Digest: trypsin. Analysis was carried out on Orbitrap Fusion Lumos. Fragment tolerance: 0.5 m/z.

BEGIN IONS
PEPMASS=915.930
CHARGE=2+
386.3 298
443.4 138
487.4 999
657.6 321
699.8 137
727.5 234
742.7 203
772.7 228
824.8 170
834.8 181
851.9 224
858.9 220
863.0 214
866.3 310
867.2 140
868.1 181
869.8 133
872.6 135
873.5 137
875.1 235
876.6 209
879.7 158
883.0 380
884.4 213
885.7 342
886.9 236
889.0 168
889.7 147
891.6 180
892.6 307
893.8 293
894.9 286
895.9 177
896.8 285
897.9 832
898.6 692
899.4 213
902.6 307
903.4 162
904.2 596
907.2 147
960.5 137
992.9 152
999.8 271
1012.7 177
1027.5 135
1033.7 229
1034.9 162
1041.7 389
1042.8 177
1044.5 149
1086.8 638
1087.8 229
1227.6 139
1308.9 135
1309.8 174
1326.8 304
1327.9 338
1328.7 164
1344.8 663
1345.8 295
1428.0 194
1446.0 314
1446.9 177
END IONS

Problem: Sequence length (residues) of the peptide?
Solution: The peptide has 17 residues.

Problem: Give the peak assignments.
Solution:
ion	m/z
y3	386.3
y8(2+)	443.4
y4	487.4
y6	657.6
b7-18	727.5
y7	772.7
y16(2+)	851.9
y8	885.7
y8 13C	886.9
p-18(2+)	907.2
y9	999.8
b10-18	1041.7
b10-18 13C	1042.8
y10	1086.8
y10 13C	1087.8
b13-18	1326.8
y12	1327.9
y12 13C	1328.7
b13	1344.8
b13 13C	1345.8
b14	1446.0
b14 13C	1446.9

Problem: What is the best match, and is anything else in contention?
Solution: {"ESGDDQLSNLDAVTPNR": 0.99}

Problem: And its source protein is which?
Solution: Peroxidase (SELMODRAFT_421525, D8SFJ8), residues 235 to 251.

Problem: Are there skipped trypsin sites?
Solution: Missed cleavages: none.

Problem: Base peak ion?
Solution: The m/z 487.4 peak is y4, meaning the last 4 residues (TPNR), charge 1+.

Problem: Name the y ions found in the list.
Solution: y3, y4, y6, y7, y8, y9, y10, y12 and y16.